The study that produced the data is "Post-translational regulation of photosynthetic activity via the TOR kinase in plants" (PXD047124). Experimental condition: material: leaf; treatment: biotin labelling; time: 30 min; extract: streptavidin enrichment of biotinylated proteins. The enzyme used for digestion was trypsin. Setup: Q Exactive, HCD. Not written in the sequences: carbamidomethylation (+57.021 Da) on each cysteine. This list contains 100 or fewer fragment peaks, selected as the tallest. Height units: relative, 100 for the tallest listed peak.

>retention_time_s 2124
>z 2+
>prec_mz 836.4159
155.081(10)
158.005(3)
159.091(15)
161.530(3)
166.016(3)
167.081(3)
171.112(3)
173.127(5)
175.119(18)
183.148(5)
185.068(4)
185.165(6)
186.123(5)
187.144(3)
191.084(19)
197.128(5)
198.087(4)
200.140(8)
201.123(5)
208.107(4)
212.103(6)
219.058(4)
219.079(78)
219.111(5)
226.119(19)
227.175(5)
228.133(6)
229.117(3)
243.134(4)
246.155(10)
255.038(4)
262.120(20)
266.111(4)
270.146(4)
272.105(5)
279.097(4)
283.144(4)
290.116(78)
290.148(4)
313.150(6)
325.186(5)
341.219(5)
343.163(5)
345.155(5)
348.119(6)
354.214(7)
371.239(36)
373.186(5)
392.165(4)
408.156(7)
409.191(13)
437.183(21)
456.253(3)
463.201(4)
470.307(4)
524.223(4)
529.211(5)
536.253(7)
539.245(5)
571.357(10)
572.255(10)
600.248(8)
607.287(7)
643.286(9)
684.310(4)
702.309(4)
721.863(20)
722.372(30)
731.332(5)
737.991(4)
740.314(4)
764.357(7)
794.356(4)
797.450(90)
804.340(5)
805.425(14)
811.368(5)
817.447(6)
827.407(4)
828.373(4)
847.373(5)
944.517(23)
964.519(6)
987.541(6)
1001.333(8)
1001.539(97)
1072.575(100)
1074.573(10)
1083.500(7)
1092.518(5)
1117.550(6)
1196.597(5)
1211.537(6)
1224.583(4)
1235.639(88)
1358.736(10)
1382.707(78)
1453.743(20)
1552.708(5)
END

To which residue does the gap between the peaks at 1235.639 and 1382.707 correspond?
A gap of 147.068 fits phenylalanine (F), residue mass 147.068.

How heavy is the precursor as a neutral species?
1670.817 Da [(m/z − 1.00728) × 2].

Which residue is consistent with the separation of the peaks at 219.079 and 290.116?
The residue matching the gap of 71.037 is alanine (A), residue mass 71.037.

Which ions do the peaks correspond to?
175.119 y1
371.239 y3
470.307 y4
571.357 y5
797.450 y7
944.517 y8
1001.539 y9
1072.575 y10
1235.639 y11
1382.707 y12
1453.743 y13
219.079 b2
290.116 b3
437.183 b4
600.248 b5
354.214 y3-NH3
155.081 b2-CH4SO
226.119 b3-CH4SO
272.105 b3-H2O
373.186 b4-CH4SO
536.253 b5-CH4SO
607.287 b6-CH4SO
191.084 a2
262.120 a3
409.191 a4
572.255 a5
827.407 prec-H2O++
173.127 int TV-CO
197.128 int VP
201.123 int TV
219.111 int AF
290.148 int AAF

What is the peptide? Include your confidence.
M(ox)AAFYAGFPETVPVR
How sure: 0.99

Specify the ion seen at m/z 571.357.
The identity of the m/z 571.357 peak is y5: the last 5 residues (TVPVR), charge 1+.

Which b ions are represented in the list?
b2, b3, b4 and b5.

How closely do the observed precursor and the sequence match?
Expected m/z 836.4136; deviation +2.7 ppm.

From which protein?
acetyl-CoA C-acyltransferase (LOC104232816, A0A1U7X0N9, Nicotiana sylvestris), residues 120 to 134; it is shared, with other genes numbering 1.